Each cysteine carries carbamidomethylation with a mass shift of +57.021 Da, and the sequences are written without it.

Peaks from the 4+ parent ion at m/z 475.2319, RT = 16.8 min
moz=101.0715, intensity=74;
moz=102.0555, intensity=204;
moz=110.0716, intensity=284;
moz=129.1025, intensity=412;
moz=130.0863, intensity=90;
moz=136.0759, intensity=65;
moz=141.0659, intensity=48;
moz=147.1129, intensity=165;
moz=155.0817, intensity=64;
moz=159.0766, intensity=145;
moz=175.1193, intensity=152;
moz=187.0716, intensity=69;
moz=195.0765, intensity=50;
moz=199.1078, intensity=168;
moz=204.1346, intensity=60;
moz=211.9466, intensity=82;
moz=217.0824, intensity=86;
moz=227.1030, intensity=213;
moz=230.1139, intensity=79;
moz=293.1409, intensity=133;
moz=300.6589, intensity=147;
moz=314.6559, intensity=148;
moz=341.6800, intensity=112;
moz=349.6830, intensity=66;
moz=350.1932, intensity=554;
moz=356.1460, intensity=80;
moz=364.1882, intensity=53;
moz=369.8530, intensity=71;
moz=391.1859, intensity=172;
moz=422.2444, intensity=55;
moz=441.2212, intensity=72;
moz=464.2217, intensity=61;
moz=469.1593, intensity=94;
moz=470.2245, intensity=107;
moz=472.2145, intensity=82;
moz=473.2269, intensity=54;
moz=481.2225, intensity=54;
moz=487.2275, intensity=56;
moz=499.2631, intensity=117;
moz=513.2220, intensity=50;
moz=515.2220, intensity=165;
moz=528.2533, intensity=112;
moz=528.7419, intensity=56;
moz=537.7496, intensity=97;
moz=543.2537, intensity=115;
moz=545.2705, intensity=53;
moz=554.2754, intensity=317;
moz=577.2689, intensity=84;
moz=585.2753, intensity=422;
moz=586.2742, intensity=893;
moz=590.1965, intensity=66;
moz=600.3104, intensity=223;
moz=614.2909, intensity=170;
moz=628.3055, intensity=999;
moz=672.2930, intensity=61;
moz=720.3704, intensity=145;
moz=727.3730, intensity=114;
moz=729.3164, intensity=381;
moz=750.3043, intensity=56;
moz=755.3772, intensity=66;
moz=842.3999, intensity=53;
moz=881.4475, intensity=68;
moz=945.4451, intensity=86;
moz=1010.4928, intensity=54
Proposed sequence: IDRNEVPEEQEHM[Oxidation]KK
Est. probability: 99%
Also possible: none
PTMs: oxidation on M13 | Molecular formula: C78H128N24O29S | Monoisotopic mass: 1896.9000 Da | Cleavages seen: 7 of 14 | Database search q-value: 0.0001 | From protein: 1-acyl-sn-glycerol-3-phosphate acyltransferase epsilon (Agpat5, Q9D1E8) | Position in protein: 266-280 | Species: Mus musculus | Observed mass: 1896.898 Da
Assigned peaks:
moz=101.0715, intensity=74, ann=Q immonium;
moz=102.0555, intensity=204, ann=E immonium;
moz=110.0716, intensity=284, ann=H immonium;
moz=129.1025, intensity=412, ann=y1-H2O+;
moz=130.0863, intensity=90, ann=y1-NH3+;
moz=136.0759, intensity=65, ann=unknown;
moz=141.0659, intensity=48, ann=unknown;
moz=147.1129, intensity=165, ann=y1+;
moz=155.0817, intensity=64, ann=unknown;
moz=159.0766, intensity=145, ann=unknown;
moz=175.1193, intensity=152, ann=unknown;
moz=187.0716, intensity=69, ann=unknown;
moz=195.0765, intensity=50, ann=unknown;
moz=199.1078, intensity=168, ann=unknown;
moz=204.1346, intensity=60, ann=unknown;
moz=211.9466, intensity=82, ann=unknown;
moz=217.0824, intensity=86, ann=unknown;
moz=227.1030, intensity=213, ann=unknown;
moz=230.1139, intensity=79, ann=unknown;
moz=293.1409, intensity=133, ann=unknown;
moz=300.6589, intensity=147, ann=unknown;
moz=314.6559, intensity=148, ann=b5++;
moz=341.6800, intensity=112, ann=unknown;
moz=349.6830, intensity=66, ann=unknown;
moz=350.1932, intensity=554, ann=unknown;
moz=356.1460, intensity=80, ann=internal PEE;
moz=364.1882, intensity=53, ann=b6++;
moz=369.8530, intensity=71, ann=unknown;
moz=391.1859, intensity=172, ann=y9+++;
moz=422.2444, intensity=55, ann=y3+;
moz=441.2212, intensity=72, ann=unknown;
moz=464.2217, intensity=61, ann=y7-H2O++;
moz=469.1593, intensity=94, ann=unknown;
moz=470.2245, intensity=107, ann=unknown;
moz=472.2145, intensity=82, ann=unknown;
moz=473.2269, intensity=54, ann=y7++;
moz=481.2225, intensity=54, ann=unknown;
moz=487.2275, intensity=56, ann=unknown;
moz=499.2631, intensity=117, ann=b4+;
moz=513.2220, intensity=50, ann=unknown;
moz=515.2220, intensity=165, ann=internal DRNE;
moz=528.2533, intensity=112, ann=unknown;
moz=528.7419, intensity=56, ann=y8-H2O++;
moz=537.7496, intensity=97, ann=y8++;
moz=543.2537, intensity=115, ann=unknown;
moz=545.2705, intensity=53, ann=unknown;
moz=554.2754, intensity=317, ann=y9-CH4SO++;
moz=577.2689, intensity=84, ann=y9-H2O++;
moz=585.2753, intensity=422, ann=unknown;
moz=586.2742, intensity=893, ann=y9++;
moz=590.1965, intensity=66, ann=unknown;
moz=600.3104, intensity=223, ann=a5+;
moz=614.2909, intensity=170, ann=unknown;
moz=628.3055, intensity=999, ann=b5+;
moz=672.2930, intensity=61, ann=unknown;
moz=720.3704, intensity=145, ann=unknown;
moz=727.3730, intensity=114, ann=b6+;
moz=729.3164, intensity=381, ann=unknown;
moz=750.3043, intensity=56, ann=internal PEEQEH;
moz=755.3772, intensity=66, ann=unknown;
moz=842.3999, intensity=53, ann=unknown;
moz=881.4475, intensity=68, ann=y7-CH4SO+;
moz=945.4451, intensity=86, ann=y7+;
moz=1010.4928, intensity=54, ann=y8-CH4SO+
Probable second peptide in the scan: DREAAEGLGSHER (3+, m/z 476.23): y1+ = 175.12; y3+ = 441.22; b4+ = 472.21; y4+ = 528.25; b5+ = 543.25; y5+ = 585.28; b6+ = 672.29; b7+ = 729.32; y7+ = 755.38; b8+ = 842.40

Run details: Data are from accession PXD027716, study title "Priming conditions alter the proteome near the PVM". Origin (species): Mus musculus. Sample details: strain: T. gondii ME49 expressing GFP and luciferase; material: bone marrow-derived dendritic cells; treatment: Toxoplasma gondii infection; time: 2 h post-infection. Proteins were subjected to digestion with trypsin. The instrument was Q Exactive HF, and the fragmentation method was HCD.